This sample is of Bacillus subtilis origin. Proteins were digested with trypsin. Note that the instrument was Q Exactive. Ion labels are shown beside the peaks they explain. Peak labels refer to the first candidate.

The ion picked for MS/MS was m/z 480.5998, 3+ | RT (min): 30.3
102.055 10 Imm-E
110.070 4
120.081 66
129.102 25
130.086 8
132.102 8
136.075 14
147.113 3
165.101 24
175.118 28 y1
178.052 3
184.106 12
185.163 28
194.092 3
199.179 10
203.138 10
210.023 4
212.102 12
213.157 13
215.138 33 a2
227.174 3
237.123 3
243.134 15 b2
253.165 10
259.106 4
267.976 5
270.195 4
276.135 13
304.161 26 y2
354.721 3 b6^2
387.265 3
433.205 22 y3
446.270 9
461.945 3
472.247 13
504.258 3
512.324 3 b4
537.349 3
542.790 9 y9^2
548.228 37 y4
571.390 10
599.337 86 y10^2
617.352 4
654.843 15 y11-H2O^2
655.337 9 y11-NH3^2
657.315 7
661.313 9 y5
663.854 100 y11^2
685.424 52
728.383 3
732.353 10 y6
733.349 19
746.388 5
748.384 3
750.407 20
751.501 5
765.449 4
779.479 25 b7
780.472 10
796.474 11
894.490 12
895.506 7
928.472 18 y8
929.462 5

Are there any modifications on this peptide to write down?
Yes, report deamidation on Q2.

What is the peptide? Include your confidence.
IQ(+0.98)LRPVAIDEER
Conf.: 99%

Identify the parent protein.
Dihydrolipoyllysine-residue succinyltransferase component of 2-oxoglutarate dehydrogenase complex (odhB, P16263), residues 362 to 373.